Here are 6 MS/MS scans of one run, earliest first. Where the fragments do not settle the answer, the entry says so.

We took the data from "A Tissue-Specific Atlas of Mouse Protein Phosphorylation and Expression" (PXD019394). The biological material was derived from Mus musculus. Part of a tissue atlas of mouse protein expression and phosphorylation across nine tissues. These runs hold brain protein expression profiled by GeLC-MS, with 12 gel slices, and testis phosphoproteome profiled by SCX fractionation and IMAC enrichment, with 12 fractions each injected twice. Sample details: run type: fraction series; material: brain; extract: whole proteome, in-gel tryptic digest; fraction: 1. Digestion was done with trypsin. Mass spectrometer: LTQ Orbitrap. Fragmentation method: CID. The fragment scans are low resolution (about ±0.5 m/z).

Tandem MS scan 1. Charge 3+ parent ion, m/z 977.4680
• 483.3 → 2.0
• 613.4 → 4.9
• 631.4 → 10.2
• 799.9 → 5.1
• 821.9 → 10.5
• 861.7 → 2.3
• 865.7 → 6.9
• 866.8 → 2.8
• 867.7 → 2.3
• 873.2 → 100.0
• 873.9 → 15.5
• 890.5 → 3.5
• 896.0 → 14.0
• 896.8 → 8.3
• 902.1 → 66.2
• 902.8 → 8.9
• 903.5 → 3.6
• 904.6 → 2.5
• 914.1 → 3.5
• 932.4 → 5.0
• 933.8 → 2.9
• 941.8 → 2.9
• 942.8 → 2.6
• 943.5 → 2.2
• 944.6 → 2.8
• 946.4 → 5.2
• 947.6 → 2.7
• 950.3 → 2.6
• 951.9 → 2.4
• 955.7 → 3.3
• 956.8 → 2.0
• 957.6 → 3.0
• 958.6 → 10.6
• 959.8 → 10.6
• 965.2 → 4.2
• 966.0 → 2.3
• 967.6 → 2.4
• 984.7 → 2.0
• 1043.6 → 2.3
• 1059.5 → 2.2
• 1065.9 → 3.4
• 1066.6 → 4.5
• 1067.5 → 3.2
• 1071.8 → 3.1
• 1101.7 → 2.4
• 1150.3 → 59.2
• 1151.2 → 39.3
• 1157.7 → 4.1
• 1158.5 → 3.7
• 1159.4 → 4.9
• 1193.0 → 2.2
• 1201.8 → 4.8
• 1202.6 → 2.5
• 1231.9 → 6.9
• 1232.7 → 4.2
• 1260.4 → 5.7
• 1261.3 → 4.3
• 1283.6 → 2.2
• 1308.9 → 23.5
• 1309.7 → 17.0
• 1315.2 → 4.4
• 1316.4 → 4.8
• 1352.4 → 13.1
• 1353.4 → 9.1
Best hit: ILSPGYPAPYDNNLHC(cam)TWTIEADPGK via the M+1 peak, 95%
Modified residues: carbamidomethylation on C16
Formula: C132H193N33O41S
Calculated monoisotopic mass: 2928.3752 Da
Bond coverage: 5 of 25
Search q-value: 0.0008
Protein's organism: Mus musculus
Annotation:
• 483.3 → 2.0 (n/a)
• 613.4 → 4.9 (n/a)
• 631.4 → 10.2 (b6+)
• 799.9 → 5.1 (n/a)
• 821.9 → 10.5 (n/a)
• 861.7 → 2.3 (n/a)
• 865.7 → 6.9 (n/a)
• 866.8 → 2.8 (n/a)
• 867.7 → 2.3 (n/a)
• 873.2 → 100.0 (y23+++)
• 873.9 → 15.5 (n/a)
• 890.5 → 3.5 (n/a)
• 896.0 → 14.0 (n/a)
• 896.8 → 8.3 (n/a)
• 902.1 → 66.2 (y24+++)
• 902.8 → 8.9 (n/a)
• 903.5 → 3.6 (n/a)
• 904.6 → 2.5 (n/a)
• 914.1 → 3.5 (n/a)
• 932.4 → 5.0 (n/a)
• 933.8 → 2.9 (n/a)
• 941.8 → 2.9 (n/a)
• 942.8 → 2.6 (n/a)
• 943.5 → 2.2 (n/a)
• 944.6 → 2.8 (n/a)
• 946.4 → 5.2 (n/a)
• 947.6 → 2.7 (n/a)
• 950.3 → 2.6 (n/a)
• 951.9 → 2.4 (n/a)
• 955.7 → 3.3 (n/a)
• 956.8 → 2.0 (n/a)
• 957.6 → 3.0 (n/a)
• 958.6 → 10.6 (n/a)
• 959.8 → 10.6 (n/a)
• 965.2 → 4.2 (n/a)
• 966.0 → 2.3 (n/a)
• 967.6 → 2.4 (n/a)
• 984.7 → 2.0 (n/a)
• 1043.6 → 2.3 (n/a)
• 1059.5 → 2.2 (n/a)
• 1065.9 → 3.4 (n/a)
• 1066.6 → 4.5 (n/a)
• 1067.5 → 3.2 (n/a)
• 1071.8 → 3.1 (n/a)
• 1101.7 → 2.4 (n/a)
• 1150.3 → 59.2 (y20++)
• 1151.2 → 39.3 (n/a)
• 1157.7 → 4.1 (n/a)
• 1158.5 → 3.7 (n/a)
• 1159.4 → 4.9 (n/a)
• 1193.0 → 2.2 (n/a)
• 1201.8 → 4.8 (n/a)
• 1202.6 → 2.5 (n/a)
• 1231.9 → 6.9 (y21++)
• 1232.7 → 4.2 (n/a)
• 1260.4 → 5.7 (y22++)
• 1261.3 → 4.3 (n/a)
• 1283.6 → 2.2 (n/a)
• 1308.9 → 23.5 (y23++)
• 1309.7 → 17.0 (n/a)
• 1315.2 → 4.4 (n/a)
• 1316.4 → 4.8 (n/a)
• 1352.4 → 13.1 (y24++)
• 1353.4 → 9.1 (n/a)

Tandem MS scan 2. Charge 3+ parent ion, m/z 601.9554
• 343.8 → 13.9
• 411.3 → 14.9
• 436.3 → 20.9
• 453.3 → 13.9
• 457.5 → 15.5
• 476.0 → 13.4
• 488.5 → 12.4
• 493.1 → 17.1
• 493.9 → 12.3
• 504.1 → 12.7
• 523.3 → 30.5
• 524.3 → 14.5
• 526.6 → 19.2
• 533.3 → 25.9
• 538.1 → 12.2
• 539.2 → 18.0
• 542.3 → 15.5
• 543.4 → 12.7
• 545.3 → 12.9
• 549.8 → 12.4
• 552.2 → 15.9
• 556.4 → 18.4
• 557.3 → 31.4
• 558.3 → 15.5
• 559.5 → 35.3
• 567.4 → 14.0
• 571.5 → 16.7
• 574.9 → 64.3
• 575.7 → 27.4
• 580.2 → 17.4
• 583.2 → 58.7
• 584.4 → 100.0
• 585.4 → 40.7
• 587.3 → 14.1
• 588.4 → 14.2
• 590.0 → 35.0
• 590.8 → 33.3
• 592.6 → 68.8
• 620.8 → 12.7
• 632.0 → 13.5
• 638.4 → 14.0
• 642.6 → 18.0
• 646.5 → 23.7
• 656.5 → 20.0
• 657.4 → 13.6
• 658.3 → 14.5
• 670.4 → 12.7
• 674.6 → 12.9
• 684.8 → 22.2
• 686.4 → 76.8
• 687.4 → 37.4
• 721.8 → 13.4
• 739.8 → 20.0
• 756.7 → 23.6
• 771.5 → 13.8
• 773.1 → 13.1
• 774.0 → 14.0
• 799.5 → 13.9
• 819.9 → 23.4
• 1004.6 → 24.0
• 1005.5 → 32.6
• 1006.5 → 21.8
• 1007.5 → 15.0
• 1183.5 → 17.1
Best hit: LAN(deam)GWIYGEIYSDSSK, 65%
Annotation:
• 343.8 → 13.9 (y6++)
• 411.3 → 14.9 (n/a)
• 436.3 → 20.9 (y4+)
• 453.3 → 13.9 (n/a)
• 457.5 → 15.5 (n/a)
• 476.0 → 13.4 (n/a)
• 488.5 → 12.4 (n/a)
• 493.1 → 17.1 (n/a)
• 493.9 → 12.3 (n/a)
• 504.1 → 12.7 (n/a)
• 523.3 → 30.5 (y5+)
• 524.3 → 14.5 (y5+ iso1)
• 526.6 → 19.2 (n/a)
• 533.3 → 25.9 (n/a)
• 538.1 → 12.2 (n/a)
• 539.2 → 18.0 (n/a)
• 542.3 → 15.5 (n/a)
• 543.4 → 12.7 (n/a)
• 545.3 → 12.9 (n/a)
• 549.8 → 12.4 (n/a)
• 552.2 → 15.9 (n/a)
• 556.4 → 18.4 (n/a)
• 557.3 → 31.4 (n/a)
• 558.3 → 15.5 (n/a)
• 559.5 → 35.3 (n/a)
• 567.4 → 14.0 (n/a)
• 571.5 → 16.7 (n/a)
• 574.9 → 64.3 (y10++)
• 575.7 → 27.4 (n/a)
• 580.2 → 17.4 (n/a)
• 583.2 → 58.7 (n/a)
• 584.4 → 100.0 (n/a)
• 585.4 → 40.7 (n/a)
• 587.3 → 14.1 (n/a)
• 588.4 → 14.2 (n/a)
• 590.0 → 35.0 (n/a)
• 590.8 → 33.3 (n/a)
• 592.6 → 68.8 (n/a)
• 620.8 → 12.7 (n/a)
• 632.0 → 13.5 (n/a)
• 638.4 → 14.0 (b6-H2O+)
• 642.6 → 18.0 (n/a)
• 646.5 → 23.7 (n/a)
• 656.5 → 20.0 (b6+)
• 657.4 → 13.6 (n/a)
• 658.3 → 14.5 (n/a)
• 670.4 → 12.7 (n/a)
• 674.6 → 12.9 (n/a)
• 684.8 → 22.2 (b12++)
• 686.4 → 76.8 (y6+)
• 687.4 → 37.4 (y6+ iso1)
• 721.8 → 13.4 (n/a)
• 739.8 → 20.0 (n/a)
• 756.7 → 23.6 (n/a)
• 771.5 → 13.8 (n/a)
• 773.1 → 13.1 (n/a)
• 774.0 → 14.0 (n/a)
• 799.5 → 13.9 (y7+)
• 819.9 → 23.4 (n/a)
• 1004.6 → 24.0 (n/a)
• 1005.5 → 32.6 (b9+)
• 1006.5 → 21.8 (b9+ iso1)
• 1007.5 → 15.0 (n/a)
• 1183.5 → 17.1 (n/a)

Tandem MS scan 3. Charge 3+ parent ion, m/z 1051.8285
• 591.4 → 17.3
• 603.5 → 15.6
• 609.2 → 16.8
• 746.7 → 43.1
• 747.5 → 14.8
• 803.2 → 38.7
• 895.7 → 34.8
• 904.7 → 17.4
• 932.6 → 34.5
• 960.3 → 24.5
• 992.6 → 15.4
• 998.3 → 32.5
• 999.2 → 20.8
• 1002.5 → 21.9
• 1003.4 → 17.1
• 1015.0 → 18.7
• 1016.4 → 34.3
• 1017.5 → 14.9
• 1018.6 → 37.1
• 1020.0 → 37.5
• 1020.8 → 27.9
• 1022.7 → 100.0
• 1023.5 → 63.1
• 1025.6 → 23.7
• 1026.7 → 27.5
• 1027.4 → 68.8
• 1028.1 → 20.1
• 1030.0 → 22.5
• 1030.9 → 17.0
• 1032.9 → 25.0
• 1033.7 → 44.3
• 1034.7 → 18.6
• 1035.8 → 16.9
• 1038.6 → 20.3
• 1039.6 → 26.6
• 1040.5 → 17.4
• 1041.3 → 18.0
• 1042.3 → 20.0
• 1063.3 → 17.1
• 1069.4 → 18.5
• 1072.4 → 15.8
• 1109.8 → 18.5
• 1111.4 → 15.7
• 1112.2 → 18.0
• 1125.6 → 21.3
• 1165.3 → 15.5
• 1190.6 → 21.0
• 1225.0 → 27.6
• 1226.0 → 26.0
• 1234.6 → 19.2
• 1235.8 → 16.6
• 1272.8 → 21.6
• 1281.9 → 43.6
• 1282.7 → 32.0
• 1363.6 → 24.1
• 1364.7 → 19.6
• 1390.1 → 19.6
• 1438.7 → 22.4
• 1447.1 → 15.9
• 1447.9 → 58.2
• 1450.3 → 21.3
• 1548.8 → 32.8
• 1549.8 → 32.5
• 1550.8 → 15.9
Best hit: RPYADESLHFFQIGQESN(deam)EEAISEDLK, 80%; alternatively RPYADESLHFFQIGQESNEEAISEDLK via the M+1 peak, 5%
Protein's organism: Mus musculus
Annotation (first sequence):
• 591.4 → 17.3 (y5+)
• 603.5 → 15.6 (b5+)
• 609.2 → 16.8 (n/a)
• 746.7 → 43.1 (b12++ or y13++)
• 747.5 → 14.8 (n/a)
• 803.2 → 38.7 (b13++)
• 895.7 → 34.8 (b15++)
• 904.7 → 17.4 (y8+)
• 932.6 → 34.5 (b8+)
• 960.3 → 24.5 (b16++)
• 992.6 → 15.4 (n/a)
• 998.3 → 32.5 (n/a)
• 999.2 → 20.8 (n/a)
• 1002.5 → 21.9 (n/a)
• 1003.4 → 17.1 (n/a)
• 1015.0 → 18.7 (n/a)
• 1016.4 → 34.3 (n/a)
• 1017.5 → 14.9 (n/a)
• 1018.6 → 37.1 (n/a)
• 1020.0 → 37.5 (n/a)
• 1020.8 → 27.9 (n/a)
• 1022.7 → 100.0 (n/a)
• 1023.5 → 63.1 (n/a)
• 1025.6 → 23.7 (n/a)
• 1026.7 → 27.5 (n/a)
• 1027.4 → 68.8 (n/a)
• 1028.1 → 20.1 (n/a)
• 1030.0 → 22.5 (n/a)
• 1030.9 → 17.0 (n/a)
• 1032.9 → 25.0 (n/a)
• 1033.7 → 44.3 (y9+)
• 1034.7 → 18.6 (y9+ iso1)
• 1035.8 → 16.9 (n/a)
• 1038.6 → 20.3 (n/a)
• 1039.6 → 26.6 (n/a)
• 1040.5 → 17.4 (n/a)
• 1041.3 → 18.0 (n/a)
• 1042.3 → 20.0 (n/a)
• 1063.3 → 17.1 (n/a)
• 1069.4 → 18.5 (b9+)
• 1072.4 → 15.8 (n/a)
• 1109.8 → 18.5 (n/a)
• 1111.4 → 15.7 (n/a)
• 1112.2 → 18.0 (n/a)
• 1125.6 → 21.3 (b19++)
• 1165.3 → 15.5 (n/a)
• 1190.6 → 21.0 (n/a)
• 1225.0 → 27.6 (n/a)
• 1226.0 → 26.0 (n/a)
• 1234.6 → 19.2 (n/a)
• 1235.8 → 16.6 (n/a)
• 1272.8 → 21.6 (n/a)
• 1281.9 → 43.6 (n/a)
• 1282.7 → 32.0 (n/a)
• 1363.6 → 24.1 (b11+)
• 1364.7 → 19.6 (n/a)
• 1390.1 → 19.6 (b24++)
• 1438.7 → 22.4 (n/a)
• 1447.1 → 15.9 (n/a)
• 1447.9 → 58.2 (b25++)
• 1450.3 → 21.3 (n/a)
• 1548.8 → 32.8 (n/a)
• 1549.8 → 32.5 (n/a)
• 1550.8 → 15.9 (n/a)

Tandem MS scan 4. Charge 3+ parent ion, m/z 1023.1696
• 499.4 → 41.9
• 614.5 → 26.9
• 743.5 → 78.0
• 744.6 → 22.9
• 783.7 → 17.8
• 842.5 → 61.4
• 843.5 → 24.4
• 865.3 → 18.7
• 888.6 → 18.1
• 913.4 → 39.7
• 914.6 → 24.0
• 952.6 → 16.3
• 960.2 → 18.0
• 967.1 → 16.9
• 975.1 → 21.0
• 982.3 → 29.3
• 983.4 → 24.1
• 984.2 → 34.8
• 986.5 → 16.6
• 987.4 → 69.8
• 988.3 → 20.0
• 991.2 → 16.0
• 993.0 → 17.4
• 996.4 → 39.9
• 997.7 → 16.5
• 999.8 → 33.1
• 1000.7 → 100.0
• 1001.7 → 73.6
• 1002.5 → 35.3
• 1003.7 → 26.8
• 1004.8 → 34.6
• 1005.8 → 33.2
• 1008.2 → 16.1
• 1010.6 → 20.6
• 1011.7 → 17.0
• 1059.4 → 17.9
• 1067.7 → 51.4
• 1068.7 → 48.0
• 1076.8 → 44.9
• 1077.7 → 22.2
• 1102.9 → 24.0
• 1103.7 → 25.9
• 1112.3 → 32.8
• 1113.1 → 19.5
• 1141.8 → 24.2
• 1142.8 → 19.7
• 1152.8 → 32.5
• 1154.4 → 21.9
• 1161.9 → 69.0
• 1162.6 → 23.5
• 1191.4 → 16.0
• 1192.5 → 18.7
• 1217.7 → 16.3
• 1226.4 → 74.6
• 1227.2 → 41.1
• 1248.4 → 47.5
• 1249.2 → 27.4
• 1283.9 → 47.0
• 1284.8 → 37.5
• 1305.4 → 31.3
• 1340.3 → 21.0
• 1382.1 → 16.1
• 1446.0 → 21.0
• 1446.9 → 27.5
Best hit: ASVQAIN(deam)VFHPATYFGM(ox)DVSAVEDPVQR via the M+2 peak, 45%; alternatively ASVQAINVFHPATYFGM(ox)DVSAVEDPVQR via the M+3 peak, 35%; alternatively ASVQ(deam)AINVFHPATYFGM(ox)DVSAVEDPVQR via the M+2 peak, 10%
Either deamidation, or the instrument picked a heavier isotope.
Annotation (first sequence):
• 499.4 → 41.9 (y4+)
• 614.5 → 26.9 (y5+)
• 743.5 → 78.0 (y6+)
• 744.6 → 22.9 (y6+ iso1)
• 783.7 → 17.8 (y14++)
• 842.5 → 61.4 (y7+)
• 843.5 → 24.4 (y7+ iso1)
• 865.3 → 18.7 (y15++)
• 888.6 → 18.1 (n/a)
• 913.4 → 39.7 (y8+)
• 914.6 → 24.0 (y8+ iso1)
• 952.6 → 16.3 (n/a)
• 960.2 → 18.0 (n/a)
• 967.1 → 16.9 (n/a)
• 975.1 → 21.0 (b18-H2O++)
• 982.3 → 29.3 (n/a)
• 983.4 → 24.1 (n/a)
• 984.2 → 34.8 (b18++)
• 986.5 → 16.6 (n/a)
• 987.4 → 69.8 (n/a)
• 988.3 → 20.0 (n/a)
• 991.2 → 16.0 (n/a)
• 993.0 → 17.4 (n/a)
• 996.4 → 39.9 (n/a)
• 997.7 → 16.5 (n/a)
• 999.8 → 33.1 (y18++)
• 1000.7 → 100.0 (y9+)
• 1001.7 → 73.6 (y9+ iso1)
• 1002.5 → 35.3 (n/a)
• 1003.7 → 26.8 (n/a)
• 1004.8 → 34.6 (n/a)
• 1005.8 → 33.2 (n/a)
• 1008.2 → 16.1 (n/a)
• 1010.6 → 20.6 (n/a)
• 1011.7 → 17.0 (n/a)
• 1059.4 → 17.9 (n/a)
• 1067.7 → 51.4 (n/a)
• 1068.7 → 48.0 (n/a)
• 1076.8 → 44.9 (n/a)
• 1077.7 → 22.2 (n/a)
• 1102.9 → 24.0 (n/a)
• 1103.7 → 25.9 (b21-H2O++)
• 1112.3 → 32.8 (n/a)
• 1113.1 → 19.5 (n/a)
• 1141.8 → 24.2 (y20++)
• 1142.8 → 19.7 (n/a)
• 1152.8 → 32.5 (n/a)
• 1154.4 → 21.9 (n/a)
• 1161.9 → 69.0 (b22++)
• 1162.6 → 23.5 (n/a)
• 1191.4 → 16.0 (y21++)
• 1192.5 → 18.7 (n/a)
• 1217.7 → 16.3 (b23-H2O++)
• 1226.4 → 74.6 (b23++)
• 1227.2 → 41.1 (n/a)
• 1248.4 → 47.5 (n/a)
• 1249.2 → 27.4 (n/a)
• 1283.9 → 47.0 (n/a)
• 1284.8 → 37.5 (n/a)
• 1305.4 → 31.3 (y23++)
• 1340.3 → 21.0 (n/a)
• 1382.1 → 16.1 (b26++)
• 1446.0 → 21.0 (n/a)
• 1446.9 → 27.5 (n/a)

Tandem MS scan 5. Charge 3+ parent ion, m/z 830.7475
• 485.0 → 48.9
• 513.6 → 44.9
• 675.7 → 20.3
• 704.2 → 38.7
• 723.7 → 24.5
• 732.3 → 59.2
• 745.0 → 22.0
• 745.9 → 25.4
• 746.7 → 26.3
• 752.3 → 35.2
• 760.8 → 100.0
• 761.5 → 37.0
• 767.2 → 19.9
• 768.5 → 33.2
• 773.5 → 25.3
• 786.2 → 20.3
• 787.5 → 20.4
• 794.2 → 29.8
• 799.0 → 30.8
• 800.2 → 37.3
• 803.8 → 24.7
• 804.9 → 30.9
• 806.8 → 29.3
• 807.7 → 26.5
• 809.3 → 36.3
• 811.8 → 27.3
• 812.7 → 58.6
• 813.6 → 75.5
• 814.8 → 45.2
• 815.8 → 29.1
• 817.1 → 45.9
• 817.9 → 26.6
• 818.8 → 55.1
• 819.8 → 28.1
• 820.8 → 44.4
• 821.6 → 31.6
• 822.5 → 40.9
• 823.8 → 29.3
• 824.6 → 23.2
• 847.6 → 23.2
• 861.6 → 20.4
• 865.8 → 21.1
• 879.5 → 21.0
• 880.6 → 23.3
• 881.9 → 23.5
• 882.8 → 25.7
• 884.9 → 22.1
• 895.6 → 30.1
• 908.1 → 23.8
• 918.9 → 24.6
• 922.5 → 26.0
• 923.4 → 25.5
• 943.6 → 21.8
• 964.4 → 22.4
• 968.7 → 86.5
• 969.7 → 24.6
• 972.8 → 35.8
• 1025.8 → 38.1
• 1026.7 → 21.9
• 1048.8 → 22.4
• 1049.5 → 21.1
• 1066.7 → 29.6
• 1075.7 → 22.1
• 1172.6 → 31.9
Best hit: QLISSC(cam)PWLSELDENATEGVIK via the M+1 peak, 45%
Annotation:
• 485.0 → 48.9 (n/a)
• 513.6 → 44.9 (n/a)
• 675.7 → 20.3 (n/a)
• 704.2 → 38.7 (n/a)
• 723.7 → 24.5 (n/a)
• 732.3 → 59.2 (n/a)
• 745.0 → 22.0 (n/a)
• 745.9 → 25.4 (n/a)
• 746.7 → 26.3 (n/a)
• 752.3 → 35.2 (n/a)
• 760.8 → 100.0 (n/a)
• 761.5 → 37.0 (n/a)
• 767.2 → 19.9 (n/a)
• 768.5 → 33.2 (n/a)
• 773.5 → 25.3 (n/a)
• 786.2 → 20.3 (b7+)
• 787.5 → 20.4 (n/a)
• 794.2 → 29.8 (n/a)
• 799.0 → 30.8 (n/a)
• 800.2 → 37.3 (n/a)
• 803.8 → 24.7 (n/a)
• 804.9 → 30.9 (n/a)
• 806.8 → 29.3 (n/a)
• 807.7 → 26.5 (n/a)
• 809.3 → 36.3 (n/a)
• 811.8 → 27.3 (n/a)
• 812.7 → 58.6 (n/a)
• 813.6 → 75.5 (n/a)
• 814.8 → 45.2 (n/a)
• 815.8 → 29.1 (n/a)
• 817.1 → 45.9 (n/a)
• 817.9 → 26.6 (n/a)
• 818.8 → 55.1 (n/a)
• 819.8 → 28.1 (n/a)
• 820.8 → 44.4 (n/a)
• 821.6 → 31.6 (n/a)
• 822.5 → 40.9 (n/a)
• 823.8 → 29.3 (n/a)
• 824.6 → 23.2 (n/a)
• 847.6 → 23.2 (n/a)
• 861.6 → 20.4 (n/a)
• 865.8 → 21.1 (n/a)
• 879.5 → 21.0 (n/a)
• 880.6 → 23.3 (n/a)
• 881.9 → 23.5 (n/a)
• 882.8 → 25.7 (n/a)
• 884.9 → 22.1 (n/a)
• 895.6 → 30.1 (n/a)
• 908.1 → 23.8 (n/a)
• 918.9 → 24.6 (n/a)
• 922.5 → 26.0 (b16++)
• 923.4 → 25.5 (n/a)
• 943.6 → 21.8 (n/a)
• 964.4 → 22.4 (n/a)
• 968.7 → 86.5 (n/a)
• 969.7 → 24.6 (n/a)
• 972.8 → 35.8 (b17++)
• 1025.8 → 38.1 (n/a)
• 1026.7 → 21.9 (n/a)
• 1048.8 → 22.4 (n/a)
• 1049.5 → 21.1 (n/a)
• 1066.7 → 29.6 (n/a)
• 1075.7 → 22.1 (y10+)
• 1172.6 → 31.9 (b10+)

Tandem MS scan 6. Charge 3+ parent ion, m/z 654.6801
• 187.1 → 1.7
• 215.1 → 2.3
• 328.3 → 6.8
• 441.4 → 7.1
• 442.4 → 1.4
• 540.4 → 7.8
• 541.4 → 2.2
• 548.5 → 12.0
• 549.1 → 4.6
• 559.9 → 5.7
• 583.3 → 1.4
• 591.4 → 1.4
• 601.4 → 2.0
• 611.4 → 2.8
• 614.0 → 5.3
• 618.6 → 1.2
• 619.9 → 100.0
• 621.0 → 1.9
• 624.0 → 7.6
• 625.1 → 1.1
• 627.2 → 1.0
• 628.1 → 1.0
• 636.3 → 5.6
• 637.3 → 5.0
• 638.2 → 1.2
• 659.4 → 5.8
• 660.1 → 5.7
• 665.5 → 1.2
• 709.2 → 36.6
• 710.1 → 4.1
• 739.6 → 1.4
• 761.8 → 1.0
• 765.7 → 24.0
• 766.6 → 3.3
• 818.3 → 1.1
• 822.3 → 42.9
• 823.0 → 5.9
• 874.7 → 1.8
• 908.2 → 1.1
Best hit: DVLLVAQGE(cam)MALEEFLK, 15%; alternatively DVLLVAQGEMALE(cam)EFLK, 10%; alternatively DVLLVAQGEMALEE(cam)FLK, 10%
Too few site-determining ions to place the modification firmly.
Annotation (first sequence):
• 187.1 → 1.7 (n/a)
• 215.1 → 2.3 (b2+)
• 328.3 → 6.8 (b3+)
• 441.4 → 7.1 (b4+)
• 442.4 → 1.4 (b4+ iso1)
• 540.4 → 7.8 (b5+)
• 541.4 → 2.2 (b5+ iso1)
• 548.5 → 12.0 (b10-H2O++)
• 549.1 → 4.6 (n/a)
• 559.9 → 5.7 (n/a)
• 583.3 → 1.4 (n/a)
• 591.4 → 1.4 (n/a)
• 601.4 → 2.0 (n/a)
• 611.4 → 2.8 (b6+)
• 614.0 → 5.3 (n/a)
• 618.6 → 1.2 (n/a)
• 619.9 → 100.0 (n/a)
• 621.0 → 1.9 (n/a)
• 624.0 → 7.6 (n/a)
• 625.1 → 1.1 (n/a)
• 627.2 → 1.0 (n/a)
• 628.1 → 1.0 (n/a)
• 636.3 → 5.6 (n/a)
• 637.3 → 5.0 (n/a)
• 638.2 → 1.2 (n/a)
• 659.4 → 5.8 (n/a)
• 660.1 → 5.7 (n/a)
• 665.5 → 1.2 (n/a)
• 709.2 → 36.6 (n/a)
• 710.1 → 4.1 (n/a)
• 739.6 → 1.4 (n/a)
• 761.8 → 1.0 (n/a)
• 765.7 → 24.0 (n/a)
• 766.6 → 3.3 (n/a)
• 818.3 → 1.1 (n/a)
• 822.3 → 42.9 (n/a)
• 823.0 → 5.9 (n/a)
• 874.7 → 1.8 (n/a)
• 908.2 → 1.1 (n/a)